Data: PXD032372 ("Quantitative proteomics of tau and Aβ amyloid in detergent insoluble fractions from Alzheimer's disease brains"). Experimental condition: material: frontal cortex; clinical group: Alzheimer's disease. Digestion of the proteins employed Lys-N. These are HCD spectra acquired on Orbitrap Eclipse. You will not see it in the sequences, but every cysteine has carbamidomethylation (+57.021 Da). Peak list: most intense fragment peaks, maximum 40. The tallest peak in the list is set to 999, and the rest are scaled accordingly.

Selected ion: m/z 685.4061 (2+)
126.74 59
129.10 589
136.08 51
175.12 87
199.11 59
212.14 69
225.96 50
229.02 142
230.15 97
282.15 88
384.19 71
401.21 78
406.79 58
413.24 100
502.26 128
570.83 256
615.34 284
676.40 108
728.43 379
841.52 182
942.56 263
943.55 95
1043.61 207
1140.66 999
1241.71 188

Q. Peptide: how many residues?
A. Its length is 12 residues.

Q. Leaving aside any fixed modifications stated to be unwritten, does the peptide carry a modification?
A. The answer is no.

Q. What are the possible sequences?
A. KTPTTILLTPER (99%)

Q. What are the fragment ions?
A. 175.12 (y1); 199.11 (internal TP); 212.14 (b2-H2O); 230.15 (b2); 384.19 (y3-NH3); 401.21 (y3); 413.24 (internal PTTI); 502.26 (y4); 570.83 (y10++); 615.34 (y5); 676.40 (parent-H2O++); 728.43 (y6); 841.52 (y7); 942.56 (y8); 1043.61 (y9); 1140.66 (y10); 1241.71 (y11)

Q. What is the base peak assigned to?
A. The signal at m/z 1140.66 is annotated y10: the last 10 residues (PTTILLTPER), charge 1+.